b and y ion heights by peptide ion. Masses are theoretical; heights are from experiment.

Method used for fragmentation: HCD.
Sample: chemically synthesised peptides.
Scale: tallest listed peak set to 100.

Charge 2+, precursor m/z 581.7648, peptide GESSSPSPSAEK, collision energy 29
[147.113,2] y1
[187.071,25] b2
[274.103,13] b3
[276.155,2] y2
[347.193,1] y3
[358.185,7] y7(2+)
[361.135,2] b4
[401.701,3] y8(2+)
[434.225,1] y4
[448.167,7] b5
[488.733,2] y10(2+)
[531.277,20] y5
[553.254,2] y11(2+)
[618.309,5] y6
[715.362,100] y7
[802.394,24] y8
[889.426,14] y9
[976.458,19] y10

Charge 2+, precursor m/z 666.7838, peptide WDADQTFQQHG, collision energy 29
[213.098,81] y2
[302.114,94] b2
[341.157,37] y3
[616.284,90] y5
[717.331,89] y6
[845.390,57] y7
[1031.454,100] y9
[1146.481,66] y10

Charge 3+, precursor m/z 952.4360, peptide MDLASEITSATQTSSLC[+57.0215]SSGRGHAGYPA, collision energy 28
[187.108,73] y2
[247.075,100] b2
[350.171,10] y3
[360.159,94] b3
[431.196,29] b4
[478.230,8] y5
[615.289,9] y6
[647.271,26] b6
[710.325,7] y14(2+)
[760.355,14] b7
[828.411,9] y8
[861.402,16] b8
[868.394,8] y17(2+)
[918.918,21] y18(2+)
[954.437,32] y19(2+)
[972.465,15] y10
[997.953,45] y20(2+)
[1048.477,69] y21(2+)
[1059.497,18] y11
[1092.499,13] b21(2+)
[1105.019,42] y22(2+)
[1120.519,21] b11
[1121.010,11] b22(2+)
[1169.540,16] y23(2+)
[1213.056,46] y24(2+)
[1219.527,24] y12
[1248.575,18] y25(2+)
[1248.578,18] b12
[1419.643,15] y14
[1506.675,16] y15
[1607.723,12] y16
[1836.829,7] y18

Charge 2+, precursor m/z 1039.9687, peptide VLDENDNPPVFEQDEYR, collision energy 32
[175.119,12] y1
[213.160,16] b2
[328.187,21] b3
[338.182,28] y2
[457.229,7] b4
[467.225,21] y3
[582.252,13] y4
[640.301,50] y10(2+)
[686.299,14] b6
[710.310,23] y5
[800.342,13] b7
[839.353,32] y6
[986.421,53] y7
[1085.490,11] y8
[1182.543,45] y9
[1279.595,100] y10
[1393.638,11] y11

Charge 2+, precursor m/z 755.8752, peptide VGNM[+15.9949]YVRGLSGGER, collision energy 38
[136.074,11] Y immonium
[157.097,14] b2
[175.119,100] y1
[271.140,35] b3
[418.204,9] y4
[465.759,11] y9(2+)
[505.237,23] y5
[547.291,22] y10(2+)
[618.321,9] y6
[675.342,79] y7

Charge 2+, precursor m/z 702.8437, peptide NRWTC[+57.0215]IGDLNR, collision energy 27
[175.119,22] y1
[271.151,14] b2
[289.162,3] y2
[402.246,100] y3
[457.231,3] b3
[502.224,3] b8(2+)
[517.273,2] y4
[558.278,4] b4
[574.294,14] y5
[645.822,5] y10(2+)
[687.378,6] y6
[718.309,6] b5
[831.393,12] b6
[847.409,9] y7
[948.457,12] y8
[1003.441,90] b8
[1116.526,9] b9
[1134.536,25] y9
[1230.568,13] b10

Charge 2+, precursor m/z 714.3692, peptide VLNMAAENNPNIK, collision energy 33
[147.113,12] y1
[213.160,58] b2
[260.197,10] y2
[327.203,97] b3
[374.240,5] y3
[450.233,1] y8(2+)
[458.243,5] b4
[471.293,100] y4
[485.751,1] y9(2+)
[529.280,5] b5
[551.271,2] y10(2+)
[585.336,17] y5
[600.317,2] b6
[699.378,30] y6
[729.360,1] b7
[828.421,38] y7
[899.458,85] y8
[957.446,1] b9
[970.495,82] y9
[1101.536,23] y10
[1215.579,28] y11
[1328.663,1] y12

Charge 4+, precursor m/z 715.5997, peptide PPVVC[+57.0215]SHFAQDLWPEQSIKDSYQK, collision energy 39
[147.113,26] y1
[195.113,9] b2
[275.171,6] y2
[294.181,13] b3
[366.193,5] y9(3+)
[389.189,27] b7(2+)
[393.250,7] b4
[409.207,3] y10(3+)
[438.235,3] y3
[462.723,18] b8(2+)
[498.242,21] b9(2+)
[525.267,16] y4
[548.785,3] y9(2+)
[562.271,14] b10(2+)
[619.785,100] b11(2+)
[640.294,25] y5
[661.833,8] y11(2+)
[676.327,8] b12(2+)
[768.389,20] y6
[769.366,8] b13(2+)
[777.371,25] b7
[881.473,8] y7
[924.440,7] b8
[968.505,13] y8
[995.477,6] b9
[1096.563,5] y9
[1225.606,6] y10
[1238.562,5] b11
[1322.659,20] y11
[1351.646,5] b12

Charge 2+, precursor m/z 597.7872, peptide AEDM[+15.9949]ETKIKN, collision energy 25
[133.061,32] y1
[201.087,25] b2
[261.156,57] y2
[497.747,92] y8(2+)
[531.760,59] b9(2+)
[562.269,30] y9(2+)
[603.382,17] y5
[732.425,22] y6
[821.335,21] b7
[879.460,16] y7
[934.419,100] b8
[994.487,23] y8

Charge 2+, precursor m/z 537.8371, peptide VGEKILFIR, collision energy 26
[157.097,19] b2
[175.119,18] y1
[286.140,12] b3
[288.203,13] y2
[395.271,26] y6(2+)
[414.235,21] b4
[435.271,23] y3
[450.781,10] b8(2+)
[459.792,21] y7(2+)
[488.303,80] y8(2+)
[527.319,33] b5
[548.355,93] y4
[640.403,12] b6
[661.440,100] y5
[787.471,10] b7
[789.535,24] y6
[900.555,5] b8
[918.577,10] y7
[975.599,15] y8

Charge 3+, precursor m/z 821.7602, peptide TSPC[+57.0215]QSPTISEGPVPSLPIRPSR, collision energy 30
[175.119,8] y1
[189.087,25] b2
[262.151,1] y2
[286.140,2] b3
[359.204,12] y3
[363.224,12] y6(2+)
[419.767,1] y7(2+)
[446.170,4] b4
[463.283,2] y8(2+)
[511.809,41] y9(2+)
[515.305,1] y4
[561.343,1] y10(2+)
[574.229,2] b5
[609.870,6] y11(2+)
[638.380,43] y12(2+)
[661.261,5] b6
[702.902,9] y13(2+)
[725.442,4] y6
[746.418,41] y14(2+)
[802.960,9] y15(2+)
[853.483,6] y16(2+)
[902.010,100] y17(2+)
[945.526,53] y18(2+)
[1009.555,30] y19(2+)
[1022.611,5] y9
[1089.570,13] y20(2+)
[1275.753,2] y12

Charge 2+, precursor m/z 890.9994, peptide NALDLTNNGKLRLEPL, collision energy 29
[132.102,7] y1
[186.087,63] b2
[229.155,100] y2
[299.171,40] b3
[414.198,59] b4
[527.282,12] b5
[577.338,3] y10(2+)
[627.382,25] y5
[627.862,15] y11(2+)
[628.330,9] b6
[655.862,16] b12(2+)
[684.404,33] y12(2+)
[712.404,9] b13(2+)
[740.466,22] y6
[741.917,19] y13(2+)
[776.926,94] b14(2+)
[798.459,28] y14(2+)
[825.452,11] b15(2+)
[833.978,10] y15(2+)
[856.416,4] b8
[868.561,7] y7
[925.583,28] y8
[1039.626,19] y9
[1153.669,43] y10
[1154.616,19] b11
[1254.716,72] y11
[1310.718,5] b12
[1367.801,25] y12
[1423.802,4] b13
[1482.828,47] y13
[1552.844,28] b14
[1595.911,6] y14

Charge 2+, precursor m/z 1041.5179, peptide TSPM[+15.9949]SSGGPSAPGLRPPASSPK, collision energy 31
[244.166,18] y2
[331.198,12] y3
[418.230,6] y4
[681.380,6] y14(2+)
[683.372,24] y7
[738.402,10] y16(2+)
[825.434,15] y18(2+)
[839.473,10] y8
[947.478,100] y20(2+)
[976.404,6] b11
[990.994,9] y21(2+)
[1106.632,88] y11
[1177.669,7] y12
[1264.701,7] y13
[1361.754,25] y14
[1418.775,13] y15
[1475.797,18] y16
[1562.828,12] y17
[1649.861,12] y18

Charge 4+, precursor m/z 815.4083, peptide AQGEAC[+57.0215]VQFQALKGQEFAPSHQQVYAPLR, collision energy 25
[175.119,7] y1
[200.103,73] b2
[257.124,14] b3
[385.256,9] y3
[386.167,13] b4
[456.293,8] y4
[457.204,4] b5
[556.304,7] y9(2+)
[619.356,13] y5
[648.346,39] y11(2+)
[652.674,9] y17(3+)
[683.865,10] y12(2+)
[690.369,5] y18(3+)
[714.048,9] y19(3+)
[716.303,3] b7
[718.425,8] y6
[756.734,3] y20(3+)
[757.399,14] y13(2+)
[805.757,13] y21(3+)
[821.920,5] y14(2+)
[844.362,3] b8
[846.483,16] y7
[848.443,28] y22(3+)
[881.466,25] y23(3+)
[885.950,4] y15(2+)
[914.460,37] y16(2+)
[934.810,32] y24(3+)
[958.489,45] y25(3+)
[974.542,15] y8
[978.508,15] y17(2+)
[991.430,6] b9
[1001.503,14] y26(3+)
[1020.510,100] y27(3+)
[1035.050,5] y18(2+)
[1070.568,10] y19(2+)
[1111.601,3] y9
[1134.598,6] y20(2+)
[1198.633,5] y10
[1208.132,12] y21(2+)
[1272.161,14] y22(2+)
[1295.686,19] y11
[1321.696,4] y23(2+)
[1366.723,3] y12